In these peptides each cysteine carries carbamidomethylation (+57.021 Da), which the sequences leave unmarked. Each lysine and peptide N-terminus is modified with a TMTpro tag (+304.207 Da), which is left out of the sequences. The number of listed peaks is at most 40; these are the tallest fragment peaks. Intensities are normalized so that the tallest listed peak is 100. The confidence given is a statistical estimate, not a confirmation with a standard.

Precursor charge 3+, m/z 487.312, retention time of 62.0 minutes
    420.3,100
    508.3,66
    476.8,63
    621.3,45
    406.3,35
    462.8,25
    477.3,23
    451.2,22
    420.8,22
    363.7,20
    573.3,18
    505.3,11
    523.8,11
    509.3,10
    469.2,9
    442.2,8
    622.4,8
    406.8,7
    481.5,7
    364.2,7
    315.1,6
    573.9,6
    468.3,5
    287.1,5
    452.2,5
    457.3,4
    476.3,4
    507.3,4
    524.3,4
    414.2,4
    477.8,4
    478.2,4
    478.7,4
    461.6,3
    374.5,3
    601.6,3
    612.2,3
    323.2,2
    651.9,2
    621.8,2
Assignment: HIGNILGK - very strong, 99%
Chemical formula: C54[13C]14H116N14[15N]4O16
Monoisotopic mass: 1458.9168 Da
Bonds covered: 6 of 7
Protein: Putative two-component system response regulator (KY5_2981c, A0A291Q8G9)
Species: Streptomyces formicae
Neutral mass: 1458.914 Da
Stretches of unproven order: I2-G3
Peak labels:
451.2	y1 +K
508.3	y2 +G
621.3	y3 +L
442.2	b1 +H
612.2	b3 +IG
363.7	b4++ +N
420.3	b5++ +I
476.8	b6++ +L
505.3	b7++ +G
414.2	a1
452.2	y1 iso1
509.3	y2 iso1

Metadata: Organism: Streptomyces formicae. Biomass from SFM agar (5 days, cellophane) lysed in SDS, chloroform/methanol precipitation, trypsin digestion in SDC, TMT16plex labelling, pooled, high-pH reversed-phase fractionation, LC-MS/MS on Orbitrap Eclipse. Recorded for this sample: material: whole-cell biomass; medium: SFM agar; time: 5 days growth. Proteins were proteolysed with trypsin. Instrument = Orbitrap Eclipse; fragmentation = CID. MS2 resolution: low (0.5 m/z tolerance).